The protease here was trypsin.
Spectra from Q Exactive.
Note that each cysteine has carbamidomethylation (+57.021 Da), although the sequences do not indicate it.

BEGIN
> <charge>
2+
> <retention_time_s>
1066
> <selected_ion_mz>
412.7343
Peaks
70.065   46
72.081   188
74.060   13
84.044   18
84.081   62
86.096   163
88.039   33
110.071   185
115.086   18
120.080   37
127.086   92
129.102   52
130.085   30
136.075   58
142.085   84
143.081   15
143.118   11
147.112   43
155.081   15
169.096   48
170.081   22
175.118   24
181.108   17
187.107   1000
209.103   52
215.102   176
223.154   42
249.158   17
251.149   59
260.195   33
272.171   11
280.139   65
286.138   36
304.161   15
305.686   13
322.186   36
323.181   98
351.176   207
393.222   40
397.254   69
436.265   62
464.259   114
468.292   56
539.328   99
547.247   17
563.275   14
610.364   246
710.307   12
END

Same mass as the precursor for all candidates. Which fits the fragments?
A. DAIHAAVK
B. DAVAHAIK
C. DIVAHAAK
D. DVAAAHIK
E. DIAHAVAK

Answer: D, DVAAAHIK.

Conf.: confident
Assignments: imm(V) = 72.081, imm(K-NH3) = 84.081, imm(L/I) = 86.096, a1 = 88.039, imm(H) = 110.071, int AA-CO = 115.086, y1-H2O = 129.102, y1-NH3 = 130.085, int AA = 143.081, y1 = 147.112, int AH-CO = 181.108, a2 = 187.107, int AH = 209.103, b2 = 215.102, int HI-CO = 223.154, int HI = 251.149, y2 = 260.195, int AAH = 280.139, b3 = 286.138, y6(2+) = 305.686, int AHI = 322.186, int AAAH = 351.176, int AAHI = 393.222, y3 = 397.254, y4 = 468.292, y5 = 539.328, y6 = 610.364